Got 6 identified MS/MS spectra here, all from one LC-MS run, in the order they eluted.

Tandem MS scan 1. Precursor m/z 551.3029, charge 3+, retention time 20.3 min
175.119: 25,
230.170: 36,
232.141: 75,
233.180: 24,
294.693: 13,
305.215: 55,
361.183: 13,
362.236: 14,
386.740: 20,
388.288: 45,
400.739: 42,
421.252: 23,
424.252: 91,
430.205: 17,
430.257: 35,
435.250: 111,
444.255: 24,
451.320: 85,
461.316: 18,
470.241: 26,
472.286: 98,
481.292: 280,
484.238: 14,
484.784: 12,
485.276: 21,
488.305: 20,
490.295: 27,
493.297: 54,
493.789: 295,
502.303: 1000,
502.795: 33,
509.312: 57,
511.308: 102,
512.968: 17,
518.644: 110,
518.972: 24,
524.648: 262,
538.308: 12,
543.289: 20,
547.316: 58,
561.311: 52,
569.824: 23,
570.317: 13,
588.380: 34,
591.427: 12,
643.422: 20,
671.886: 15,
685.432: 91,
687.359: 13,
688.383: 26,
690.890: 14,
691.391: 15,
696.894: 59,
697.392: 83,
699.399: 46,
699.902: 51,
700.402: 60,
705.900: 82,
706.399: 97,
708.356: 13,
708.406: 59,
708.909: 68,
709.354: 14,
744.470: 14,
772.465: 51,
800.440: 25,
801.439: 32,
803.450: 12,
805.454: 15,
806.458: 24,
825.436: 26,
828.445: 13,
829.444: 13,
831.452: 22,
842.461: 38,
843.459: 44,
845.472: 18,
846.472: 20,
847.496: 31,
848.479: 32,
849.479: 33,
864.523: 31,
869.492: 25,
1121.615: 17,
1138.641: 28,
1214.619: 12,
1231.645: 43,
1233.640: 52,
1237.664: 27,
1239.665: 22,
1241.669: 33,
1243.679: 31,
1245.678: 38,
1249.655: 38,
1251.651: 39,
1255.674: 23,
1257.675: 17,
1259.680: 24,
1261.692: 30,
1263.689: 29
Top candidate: (+304.21)-GQGPRS(+79.97)PHK(+304.21)
ID confidence: 0.90
Chemical formula: C56[13C]14H117N18[15N]4O21P
Bonds covered: 7 of 8
Order taken from the database: P4-R5
Assignments:
* 294.693 = y2++
* 305.215 = tag ion
* 362.236 = b1+
* 400.739 = b5++
* 435.250 = b6-H3PO4++
* 451.320 = y1+
* 472.286 = b2-H2O+
* 484.238 = b6++
* 490.295 = b2+
* 518.644 = precursor-H3PO4+++
* 547.316 = b3+
* 588.380 = y2+
* 685.432 = y3+
* 869.492 = b6-H3PO4+

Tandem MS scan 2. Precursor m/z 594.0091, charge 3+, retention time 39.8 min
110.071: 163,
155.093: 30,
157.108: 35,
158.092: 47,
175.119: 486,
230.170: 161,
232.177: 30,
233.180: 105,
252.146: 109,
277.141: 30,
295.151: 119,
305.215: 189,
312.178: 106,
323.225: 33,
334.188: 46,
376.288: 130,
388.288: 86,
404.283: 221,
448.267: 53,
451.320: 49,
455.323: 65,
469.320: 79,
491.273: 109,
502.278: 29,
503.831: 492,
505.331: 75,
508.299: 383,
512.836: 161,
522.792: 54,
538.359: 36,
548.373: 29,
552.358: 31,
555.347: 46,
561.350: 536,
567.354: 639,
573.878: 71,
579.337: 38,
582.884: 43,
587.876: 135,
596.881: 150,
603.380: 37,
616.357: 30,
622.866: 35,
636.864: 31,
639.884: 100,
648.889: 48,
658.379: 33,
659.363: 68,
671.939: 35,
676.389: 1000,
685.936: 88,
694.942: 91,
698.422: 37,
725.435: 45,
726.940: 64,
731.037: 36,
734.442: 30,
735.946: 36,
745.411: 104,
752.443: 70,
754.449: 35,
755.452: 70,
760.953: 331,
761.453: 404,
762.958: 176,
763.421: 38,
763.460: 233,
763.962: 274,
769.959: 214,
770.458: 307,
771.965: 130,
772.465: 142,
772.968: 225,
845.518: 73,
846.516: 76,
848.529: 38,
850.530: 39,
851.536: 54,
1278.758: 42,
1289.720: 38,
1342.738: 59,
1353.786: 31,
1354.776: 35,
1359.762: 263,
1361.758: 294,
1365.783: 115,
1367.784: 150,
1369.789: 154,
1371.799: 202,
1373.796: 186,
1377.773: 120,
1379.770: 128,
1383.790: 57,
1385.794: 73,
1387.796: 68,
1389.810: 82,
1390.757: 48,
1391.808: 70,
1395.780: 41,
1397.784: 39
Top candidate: (+304.21)-VTK(+304.21)S(+79.97)PAPVHR
ID confidence: 0.99
Chemical formula: C64[13C]14H133N18[15N]4O22P
Bonds covered: 8 of 9
Order taken from the database: P7-V8
Assignments:
* 110.071 = Imm-H
* 157.108 = y1-H2O+
* 158.092 = y1-NH3+
* 175.119 = y1+
* 295.151 = y2-NH3+
* 305.215 = tag ion
* 312.178 = y2+
* 334.188 = int PVH
* 376.288 = a1+
* 404.283 = b1+
* 469.320 = b3++
* 491.273 = y4-NH3+
* 502.278 = int PAPVH
* 503.831 = b4-H3PO4++
* 505.331 = b2+
* 508.299 = y4+
* 552.358 = b5-H3PO4++
* 561.350 = precursor-H3PO4+++
* 579.337 = y5+
* 587.876 = b6-H3PO4++
* 636.864 = b6++
* 639.884 = y9-H3PO4++
* 659.363 = y6-NH3+
* 676.389 = y6+
* 685.936 = b8-H3PO4++
* 745.411 = y7-H3PO4+
* 1278.758 = y9-H3PO4+

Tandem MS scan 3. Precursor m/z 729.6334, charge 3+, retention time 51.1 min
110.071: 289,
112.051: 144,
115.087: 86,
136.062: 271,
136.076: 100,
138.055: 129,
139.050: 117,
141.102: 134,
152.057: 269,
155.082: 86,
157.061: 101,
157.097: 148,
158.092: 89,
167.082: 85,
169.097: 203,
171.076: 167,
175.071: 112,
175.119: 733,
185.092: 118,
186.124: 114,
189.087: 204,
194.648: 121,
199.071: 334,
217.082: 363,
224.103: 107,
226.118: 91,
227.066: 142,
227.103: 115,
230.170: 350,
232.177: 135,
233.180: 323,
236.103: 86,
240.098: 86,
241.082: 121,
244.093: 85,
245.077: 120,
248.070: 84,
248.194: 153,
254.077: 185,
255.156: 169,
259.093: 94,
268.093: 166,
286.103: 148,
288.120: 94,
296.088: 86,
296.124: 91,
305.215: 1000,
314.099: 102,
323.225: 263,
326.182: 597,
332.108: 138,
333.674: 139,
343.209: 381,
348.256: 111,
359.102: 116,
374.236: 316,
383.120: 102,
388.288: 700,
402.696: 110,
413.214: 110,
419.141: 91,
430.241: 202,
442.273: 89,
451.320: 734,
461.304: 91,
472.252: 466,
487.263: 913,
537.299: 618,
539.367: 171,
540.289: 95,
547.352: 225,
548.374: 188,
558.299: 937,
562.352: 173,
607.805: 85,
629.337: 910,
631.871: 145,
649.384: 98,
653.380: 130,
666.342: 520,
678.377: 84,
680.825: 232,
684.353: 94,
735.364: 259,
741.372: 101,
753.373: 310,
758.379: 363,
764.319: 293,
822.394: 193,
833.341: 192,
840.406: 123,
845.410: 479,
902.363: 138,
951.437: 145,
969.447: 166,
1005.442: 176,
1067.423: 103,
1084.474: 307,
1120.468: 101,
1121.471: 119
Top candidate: (+304.21)-S(+79.97)YESSEDC(+57.02)SEAAGSPAR
ID confidence: 0.99
Chemical formula: C78[13C]7H133N22[15N]2O39PS
Bonds covered: 11 of 16
Order taken from the database: S1-E3, S4-E6, P15-A16
Assignments:
* 136.076 = Imm-Y
* 158.092 = y1-NH3+
* 175.119 = y1+
* 288.120 = int SEA
* 305.215 = tag ion
* 314.099 = int SED-H2O
* 326.182 = y3-NH3+
* 332.108 = int SED
* 343.209 = y3+
* 413.214 = y4-NH3+
* 419.141 = int SSED
* 430.241 = y4+
* 487.263 = y5+
* 537.299 = b2-H3PO4+
* 540.289 = y6-H2O+
* 558.299 = y6+
* 629.337 = y7+
* 666.342 = b3-H3PO4+
* 753.373 = b4-H3PO4+
* 758.379 = y8+
* 764.319 = b3+
* 833.341 = b4-H2O+
* 840.406 = b5-H3PO4+
* 845.410 = y9+
* 969.447 = b6-H3PO4+
* 1005.442 = y10+
* 1067.423 = b6+
* 1084.474 = b7-H3PO4+
* 1120.468 = y11+
* 1121.471 = y11+ 13C

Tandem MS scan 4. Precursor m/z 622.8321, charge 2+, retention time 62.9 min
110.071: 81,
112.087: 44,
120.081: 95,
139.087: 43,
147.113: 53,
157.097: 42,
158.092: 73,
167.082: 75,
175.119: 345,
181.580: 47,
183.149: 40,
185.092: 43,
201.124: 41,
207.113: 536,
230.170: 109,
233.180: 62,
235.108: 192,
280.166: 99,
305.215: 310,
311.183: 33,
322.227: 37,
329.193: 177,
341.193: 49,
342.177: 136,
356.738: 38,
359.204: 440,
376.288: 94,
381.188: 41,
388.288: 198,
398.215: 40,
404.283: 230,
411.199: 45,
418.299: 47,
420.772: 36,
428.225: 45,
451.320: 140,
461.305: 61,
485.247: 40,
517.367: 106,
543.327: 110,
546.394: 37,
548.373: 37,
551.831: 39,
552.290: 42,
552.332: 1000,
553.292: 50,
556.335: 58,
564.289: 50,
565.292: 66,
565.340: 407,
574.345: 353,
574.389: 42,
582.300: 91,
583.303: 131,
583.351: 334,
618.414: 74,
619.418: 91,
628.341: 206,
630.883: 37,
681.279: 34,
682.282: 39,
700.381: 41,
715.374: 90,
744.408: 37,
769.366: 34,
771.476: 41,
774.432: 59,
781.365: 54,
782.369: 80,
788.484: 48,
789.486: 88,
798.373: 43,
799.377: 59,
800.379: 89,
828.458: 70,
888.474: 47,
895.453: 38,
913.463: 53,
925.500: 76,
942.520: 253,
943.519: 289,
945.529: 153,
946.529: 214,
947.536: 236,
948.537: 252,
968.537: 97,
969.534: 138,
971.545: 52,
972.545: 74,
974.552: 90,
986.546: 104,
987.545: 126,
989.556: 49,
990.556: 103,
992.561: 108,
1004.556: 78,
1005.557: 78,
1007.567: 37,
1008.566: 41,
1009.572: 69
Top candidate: (+304.21)-VLTTS(+79.97)PSR
ID confidence: 0.90
Chemical formula: C44[13C]7H91N12[15N]2O19P
Bonds covered: 5 of 7
Order taken from the database: T4-S5, P6-S7
Assignments:
* 112.087 = Imm-R-NH3
* 158.092 = y1-NH3+
* 175.119 = y1+
* 305.215 = tag ion
* 341.193 = y3-H2O+
* 342.177 = y3-NH3+
* 359.204 = y3+
* 376.288 = a1+
* 404.283 = b1+
* 428.225 = y4-H3PO4+
* 517.367 = b2+
* 618.414 = b3+
* 788.484 = b5-H3PO4+

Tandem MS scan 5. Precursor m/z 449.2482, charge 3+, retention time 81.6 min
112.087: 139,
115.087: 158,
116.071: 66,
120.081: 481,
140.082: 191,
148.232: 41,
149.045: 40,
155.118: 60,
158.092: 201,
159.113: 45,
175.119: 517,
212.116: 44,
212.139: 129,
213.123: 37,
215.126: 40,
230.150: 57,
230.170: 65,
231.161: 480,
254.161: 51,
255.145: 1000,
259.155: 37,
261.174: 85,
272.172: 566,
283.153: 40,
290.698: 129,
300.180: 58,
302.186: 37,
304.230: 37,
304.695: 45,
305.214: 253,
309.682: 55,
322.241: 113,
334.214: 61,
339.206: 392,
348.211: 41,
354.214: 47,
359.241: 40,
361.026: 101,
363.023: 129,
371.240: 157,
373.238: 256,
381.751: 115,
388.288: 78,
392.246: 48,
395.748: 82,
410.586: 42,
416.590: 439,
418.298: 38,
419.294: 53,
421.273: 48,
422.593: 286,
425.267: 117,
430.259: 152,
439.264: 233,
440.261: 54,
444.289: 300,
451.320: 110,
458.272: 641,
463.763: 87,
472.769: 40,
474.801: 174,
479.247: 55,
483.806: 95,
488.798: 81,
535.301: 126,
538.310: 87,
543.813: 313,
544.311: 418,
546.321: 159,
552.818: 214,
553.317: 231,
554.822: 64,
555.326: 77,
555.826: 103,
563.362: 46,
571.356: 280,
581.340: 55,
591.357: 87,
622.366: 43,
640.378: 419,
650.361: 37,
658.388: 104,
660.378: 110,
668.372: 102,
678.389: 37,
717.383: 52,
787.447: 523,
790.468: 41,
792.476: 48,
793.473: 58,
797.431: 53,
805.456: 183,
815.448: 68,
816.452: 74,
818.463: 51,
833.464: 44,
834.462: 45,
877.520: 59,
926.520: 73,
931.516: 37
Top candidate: (+304.21)-RFS(+79.97)LSVPR
ID confidence: 0.99
Chemical formula: C51[13C]7H98N15[15N]2O17P
Bonds covered: 7 of 7
Order taken from the database: none
Assignments:
* 112.087 = Imm-R-NH3
* 120.081 = Imm-F
* 158.092 = y1-NH3+
* 175.119 = y1+
* 231.161 = b1++
* 254.161 = y2-H2O+
* 255.145 = y2-NH3+
* 272.172 = y2+
* 304.695 = b2++
* 305.214 = tag ion
* 339.206 = b3-H3PO4++
* 354.214 = y3-NH3+
* 371.240 = y3+
* 395.748 = b4-H3PO4++
* 416.590 = precursor-H3PO4+++
* 439.264 = b5-H3PO4++
* 440.261 = y4-H2O+
* 458.272 = y4+
* 479.247 = b5-H2O++
* 488.798 = b6-H3PO4++
* 571.356 = y5+
* 591.357 = b2-NH3+
* 640.378 = y6-H3PO4+
* 787.447 = y7-H3PO4+
* 877.520 = b5-H3PO4+

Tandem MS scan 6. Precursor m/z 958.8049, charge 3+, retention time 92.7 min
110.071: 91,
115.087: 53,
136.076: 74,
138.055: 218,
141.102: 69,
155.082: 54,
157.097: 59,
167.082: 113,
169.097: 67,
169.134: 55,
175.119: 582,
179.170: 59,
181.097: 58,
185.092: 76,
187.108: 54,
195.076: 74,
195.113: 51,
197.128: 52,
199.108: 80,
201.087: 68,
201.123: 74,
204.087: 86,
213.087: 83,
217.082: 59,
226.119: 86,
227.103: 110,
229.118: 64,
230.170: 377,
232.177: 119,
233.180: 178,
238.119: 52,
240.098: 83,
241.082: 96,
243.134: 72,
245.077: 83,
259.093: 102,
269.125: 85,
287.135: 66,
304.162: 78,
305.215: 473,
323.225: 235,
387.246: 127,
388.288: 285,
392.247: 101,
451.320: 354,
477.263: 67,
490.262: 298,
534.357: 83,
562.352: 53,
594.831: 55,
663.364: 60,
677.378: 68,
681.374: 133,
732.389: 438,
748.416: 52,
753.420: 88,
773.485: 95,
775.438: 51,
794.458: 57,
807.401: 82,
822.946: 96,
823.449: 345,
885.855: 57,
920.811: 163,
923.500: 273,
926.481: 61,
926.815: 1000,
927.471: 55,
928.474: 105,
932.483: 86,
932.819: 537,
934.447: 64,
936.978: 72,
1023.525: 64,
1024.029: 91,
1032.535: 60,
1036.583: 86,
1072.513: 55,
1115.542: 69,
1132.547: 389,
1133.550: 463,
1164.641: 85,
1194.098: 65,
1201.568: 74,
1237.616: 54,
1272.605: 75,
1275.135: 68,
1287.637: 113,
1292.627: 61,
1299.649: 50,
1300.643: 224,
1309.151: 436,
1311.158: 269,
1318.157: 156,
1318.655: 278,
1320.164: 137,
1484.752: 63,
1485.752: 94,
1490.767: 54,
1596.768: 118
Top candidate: (+304.21)-STSTLEIQPSRAS(+79.97)PTSDIESVER
ID confidence: 0.95
Chemical formula: C110[13C]7H198N31[15N]2O48P
Bonds covered: 12 of 22
Order taken from the database: T2-T4, P9-S13, P14-T15, S16-D17, I18-E19, S20-V21
Assignments:
* 175.119 = y1+
* 287.135 = y2-NH3+
* 304.162 = y2+
* 305.215 = tag ion
* 392.247 = b1+
* 490.262 = y4+
* 663.364 = b4-H2O+
* 681.374 = b4+
* 732.389 = y6+
* 794.458 = b5+
* 822.946 = b13-H3PO4++
* 923.500 = b6+
* 927.471 = y17-H3PO4++
* 934.447 = y8+
* 1036.583 = b7+
* 1132.547 = y10+
* 1133.550 = y10+ 13C
* 1164.641 = b8+
* 1201.568 = y11-H3PO4+
* 1272.605 = y12-H3PO4+

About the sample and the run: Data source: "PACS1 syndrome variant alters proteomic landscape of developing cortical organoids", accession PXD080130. Sample: Homo sapiens. Conditions of this sample: material: cortical organoids. Digestion was done with trypsin. Run on Orbitrap Fusion Lumos, fragmented with HCD.